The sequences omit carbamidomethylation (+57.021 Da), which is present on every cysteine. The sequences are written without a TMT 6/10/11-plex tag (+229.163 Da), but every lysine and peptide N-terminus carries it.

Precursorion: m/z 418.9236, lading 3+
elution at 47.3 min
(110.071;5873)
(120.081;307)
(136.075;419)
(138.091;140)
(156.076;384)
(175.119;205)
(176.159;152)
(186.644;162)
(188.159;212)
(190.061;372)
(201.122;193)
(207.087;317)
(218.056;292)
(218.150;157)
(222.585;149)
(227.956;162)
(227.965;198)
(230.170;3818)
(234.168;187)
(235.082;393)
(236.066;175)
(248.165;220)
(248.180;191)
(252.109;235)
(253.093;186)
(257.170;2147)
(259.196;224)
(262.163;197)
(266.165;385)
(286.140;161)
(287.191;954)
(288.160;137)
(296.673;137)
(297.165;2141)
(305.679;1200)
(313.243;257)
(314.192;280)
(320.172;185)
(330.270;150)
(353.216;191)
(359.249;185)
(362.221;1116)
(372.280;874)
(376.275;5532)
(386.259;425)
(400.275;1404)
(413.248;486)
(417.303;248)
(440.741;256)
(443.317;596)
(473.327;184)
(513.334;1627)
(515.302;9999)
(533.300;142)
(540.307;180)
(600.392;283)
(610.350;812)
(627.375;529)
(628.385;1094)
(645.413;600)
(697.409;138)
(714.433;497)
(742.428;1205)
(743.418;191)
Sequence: GIDINHK
Match confidence: 99%
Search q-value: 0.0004
Protein match: Large ribosomal subunit protein eL18 (RpL18, Q9VS34)
Protein positions: 2-8
Taxon: Drosophila melanogaster
Order taken from the database: none
Annotation: 110.071 Imm-H | 230.170 whole tag | 252.109 internal NH | 257.170 y2++ | 259.196 a1+ | 287.191 b1+ | 305.679 y3-NH3++ | 314.192 y3++ | 359.249 y1-NH3+ | 362.221 y4-NH3++ | 372.280 a2+ | 376.275 y1+ | 400.275 b2+ | 413.248 precursor-NH3+++ | 513.334 y2+ | 515.302 b3+ | 600.392 a4+ | 610.350 y3-NH3+ | 627.375 y3+ | 628.385 b4+ | 714.433 a5+ | 742.428 b5+

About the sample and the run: Taxonomy: Drosophila melanogaster. Conditions of this sample: material: embryos; time: 18-24 h after egg laying; extract: anti-HA immunoprecipitation; mixed conditions: BRWD3-HA IP and Oregon-R control IP, 3 replicates each. Proteins were proteolysed with trypsin. Fragmentation was carried out by HCD, with Orbitrap Fusion as the instrument.